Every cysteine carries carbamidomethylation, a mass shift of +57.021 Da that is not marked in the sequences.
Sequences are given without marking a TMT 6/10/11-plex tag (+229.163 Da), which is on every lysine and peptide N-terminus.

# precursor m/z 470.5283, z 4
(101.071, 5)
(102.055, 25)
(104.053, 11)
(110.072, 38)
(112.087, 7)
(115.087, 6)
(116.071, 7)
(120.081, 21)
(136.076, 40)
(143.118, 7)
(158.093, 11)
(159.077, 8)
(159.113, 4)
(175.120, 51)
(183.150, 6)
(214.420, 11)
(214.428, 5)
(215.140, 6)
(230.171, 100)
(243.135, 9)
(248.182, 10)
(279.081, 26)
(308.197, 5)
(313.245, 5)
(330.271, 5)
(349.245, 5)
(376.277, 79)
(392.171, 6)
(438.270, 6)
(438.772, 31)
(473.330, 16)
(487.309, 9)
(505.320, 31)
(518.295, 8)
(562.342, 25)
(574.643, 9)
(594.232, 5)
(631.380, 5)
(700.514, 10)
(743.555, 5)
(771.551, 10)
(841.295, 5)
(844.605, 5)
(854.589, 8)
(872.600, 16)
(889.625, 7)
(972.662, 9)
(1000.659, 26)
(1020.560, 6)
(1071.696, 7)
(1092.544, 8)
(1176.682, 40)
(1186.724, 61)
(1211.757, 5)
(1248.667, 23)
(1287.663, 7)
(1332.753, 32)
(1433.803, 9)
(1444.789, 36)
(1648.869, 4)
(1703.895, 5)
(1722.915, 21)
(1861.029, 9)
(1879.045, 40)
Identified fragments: y1 +K = 376.277; y2 +E = 505.320; y3 +G = 562.342; b2 +LK = 700.514; b3 +A = 771.551; b4 +T = 872.600; b5 +Q = 1000.659; b6 +A = 1071.696; b7 +D = 1186.724; y2-H2O = 487.309; b4-H2O = 854.589; a3 = 743.555; a4 = 844.605; a5 = 972.662; imm(Q) = 101.071; imm(E) = 102.055; imm(M) = 104.053; cleaved tag = 230.171
Candidates, best first:
1) LKATQADMGEK, probability 99%
Calculated mass: 1878.0853 Da; Error: -0.7 ppm; Explained intensity: 41%; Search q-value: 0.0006; Protein match: FYVE and coiled-coil domain-containing protein 1 (FYCO1, Q9BQS8); Position in protein: 1049-1059; Order not shown by the fragments: L1-K2

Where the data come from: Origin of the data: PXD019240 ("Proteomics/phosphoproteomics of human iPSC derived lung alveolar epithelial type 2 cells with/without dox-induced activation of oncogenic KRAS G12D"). Organism of origin: Homo sapiens. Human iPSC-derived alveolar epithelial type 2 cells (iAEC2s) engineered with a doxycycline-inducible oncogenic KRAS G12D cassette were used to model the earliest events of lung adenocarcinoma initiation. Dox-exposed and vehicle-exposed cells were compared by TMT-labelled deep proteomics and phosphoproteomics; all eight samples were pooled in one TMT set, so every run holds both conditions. Sample conditions: strain: iPSC line with NKX2-1 GFP and SFTPC tdTomato reporters; material: iPSC-derived alveolar epithelial type 2 cells; genotype: doxycycline-inducible KRAS G12D in AAVS1; extract: whole proteome; tmt mix: doxycycline vs vehicle. The sample was digested using trypsin. Spectra from Q Exactive HF-X. Processing: isotope clusters collapsed and converted to charge 1; other peaks left as measured.